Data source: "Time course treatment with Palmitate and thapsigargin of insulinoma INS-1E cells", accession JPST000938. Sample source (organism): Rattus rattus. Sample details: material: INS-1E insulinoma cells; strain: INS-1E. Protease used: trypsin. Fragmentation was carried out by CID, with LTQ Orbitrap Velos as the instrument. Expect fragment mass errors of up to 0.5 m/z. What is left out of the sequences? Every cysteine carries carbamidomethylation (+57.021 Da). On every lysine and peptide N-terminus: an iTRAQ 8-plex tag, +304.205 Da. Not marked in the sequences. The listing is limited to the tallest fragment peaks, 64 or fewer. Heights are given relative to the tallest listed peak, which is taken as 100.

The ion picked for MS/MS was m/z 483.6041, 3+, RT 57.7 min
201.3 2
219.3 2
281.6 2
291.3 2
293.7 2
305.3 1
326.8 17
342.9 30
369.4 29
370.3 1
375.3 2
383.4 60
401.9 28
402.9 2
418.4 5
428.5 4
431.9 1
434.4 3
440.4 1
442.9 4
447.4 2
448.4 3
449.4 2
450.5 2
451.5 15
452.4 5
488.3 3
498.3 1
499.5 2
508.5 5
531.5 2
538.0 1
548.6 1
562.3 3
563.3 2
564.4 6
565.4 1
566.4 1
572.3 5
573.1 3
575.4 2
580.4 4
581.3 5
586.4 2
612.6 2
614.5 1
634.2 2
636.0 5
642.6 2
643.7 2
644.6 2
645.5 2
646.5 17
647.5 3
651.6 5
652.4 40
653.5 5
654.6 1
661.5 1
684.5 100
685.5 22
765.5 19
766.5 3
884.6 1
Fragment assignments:
375.3 → y3
488.3 → y4
684.5 → y6
342.9 → y6^2+
508.5 → y9^2+
434.4 → b1
581.3 → b2
652.4 → b3
326.8 → b3^2+
765.5 → b4
383.4 → b4^2+
653.5 → b3 13C
685.5 → y6 13C
766.5 → b4 13C
Ranked matches:
- EM[Oxidation]AIPVLEAR: fairly high, 90%
Modifications: oxidation on M2
Chemical formula: C56[13C]7H109N16[15N]O19S
Calculated mass: 1447.8012 Da
Precursor error: -7.4 ppm
Intensity explained: 61%
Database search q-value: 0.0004
From protein: Delta-1-pyrroline-5-carboxylate synthase (Aldh18a1, A0A8I6AAN3)
Protein positions: 150-159
Residues whose order the peaks leave open: P5-V6, E8-R10